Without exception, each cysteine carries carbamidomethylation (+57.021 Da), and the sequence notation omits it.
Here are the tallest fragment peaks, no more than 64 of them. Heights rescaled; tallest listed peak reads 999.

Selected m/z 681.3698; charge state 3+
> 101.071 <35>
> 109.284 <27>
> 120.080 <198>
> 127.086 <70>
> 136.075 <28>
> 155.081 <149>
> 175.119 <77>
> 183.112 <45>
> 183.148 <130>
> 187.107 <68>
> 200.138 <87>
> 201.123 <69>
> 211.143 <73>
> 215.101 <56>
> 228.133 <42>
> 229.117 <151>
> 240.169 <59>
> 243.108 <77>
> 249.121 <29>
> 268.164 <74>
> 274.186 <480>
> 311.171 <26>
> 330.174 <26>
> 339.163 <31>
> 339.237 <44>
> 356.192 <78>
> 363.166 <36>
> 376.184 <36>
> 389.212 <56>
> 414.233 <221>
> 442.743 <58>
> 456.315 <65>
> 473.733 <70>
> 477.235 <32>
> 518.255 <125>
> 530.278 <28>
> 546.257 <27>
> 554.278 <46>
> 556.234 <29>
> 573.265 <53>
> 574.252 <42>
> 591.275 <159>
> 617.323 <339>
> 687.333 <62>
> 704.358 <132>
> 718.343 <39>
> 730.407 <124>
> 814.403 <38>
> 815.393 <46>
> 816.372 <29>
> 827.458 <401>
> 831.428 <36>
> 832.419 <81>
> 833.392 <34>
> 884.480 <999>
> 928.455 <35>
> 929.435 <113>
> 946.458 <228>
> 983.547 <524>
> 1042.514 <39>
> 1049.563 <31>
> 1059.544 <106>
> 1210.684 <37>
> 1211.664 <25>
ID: IDFTNIQNIVGPIVEDVR
Probability correct: 0.99
Alternative assignments: -
PTMs: none
Formula: C91H148N24O29
Calculated mass: 2041.0844 Da
Precursor error: +1.5 ppm
Share of listed intensity explained: 90%
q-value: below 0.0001
Neutral mass: 2041.088 Da
Fragment ions:
> 101.071 <35> Imm-Q
> 109.284 <27> ?
> 120.080 <198> Imm-F
> 127.086 <70> GP-CO internal
> 136.075 <28> ?
> 155.081 <149> GP internal
> 175.119 <77> y1+
> 183.112 <45> ?
> 183.148 <130> PI-CO internal
> 187.107 <68> DV-CO internal
> 200.138 <87> NI-CO internal
> 201.123 <69> a2+
> 211.143 <73> PI internal
> 215.101 <56> DV internal
> 228.133 <42> NI internal
> 229.117 <151> b2+
> 240.169 <59> ?
> 243.108 <77> QN internal
> 249.121 <29> FT internal
> 268.164 <74> GPI internal
> 274.186 <480> y2+
> 311.171 <26> ?
> 330.174 <26> ?
> 339.163 <31> ?
> 339.237 <44> ?
> 356.192 <78> NIQ internal
> 363.166 <36> FTN internal
> 376.184 <36> b3+
> 389.212 <56> y3+
> 414.233 <221> y7++
> 442.743 <58> y8++
> 456.315 <65> ?
> 473.733 <70> ?
> 477.235 <32> b4+
> 518.255 <125> y4+
> 530.278 <28> ?
> 546.257 <27> ?
> 554.278 <46> PIVED internal
> 556.234 <29> ?
> 573.265 <53> b5-H2O+
> 574.252 <42> b5-NH3+
> 591.275 <159> b5+
> 617.323 <339> y5+
> 687.333 <62> b6-NH3+
> 704.358 <132> b6+
> 718.343 <39> ?
> 730.407 <124> y6+
> 814.403 <38> b7-H2O+
> 815.393 <46> b7-NH3+
> 816.372 <29> ?
> 827.458 <401> y7+
> 831.428 <36> ?
> 832.419 <81> b7+
> 833.392 <34> ?
> 884.480 <999> y8+
> 928.455 <35> b8-H2O+
> 929.435 <113> b8-NH3+
> 946.458 <228> b8+
> 983.547 <524> y9+
> 1042.514 <39> b9-NH3+
> 1049.563 <31> ?
> 1059.544 <106> b9+
> 1210.684 <37> y11+
> 1211.664 <25> ?

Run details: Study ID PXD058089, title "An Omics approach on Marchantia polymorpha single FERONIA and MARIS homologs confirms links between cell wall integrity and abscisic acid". The sample derives from Marchantia polymorpha. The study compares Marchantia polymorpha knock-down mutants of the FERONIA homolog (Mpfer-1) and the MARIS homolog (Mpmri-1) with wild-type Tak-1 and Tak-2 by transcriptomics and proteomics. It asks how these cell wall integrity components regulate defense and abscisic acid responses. The sample: run type: fraction series; material: thallus with rhizoids; pooled conditions: Tak-1, Tak-2, Mpfer-1, Mpmri-1; extract: strong cation exchange fractionation; fraction: SCX fraction 8. The digest was prepared with trypsin. Spectra from Q Exactive Plus, fragmentation method HCD.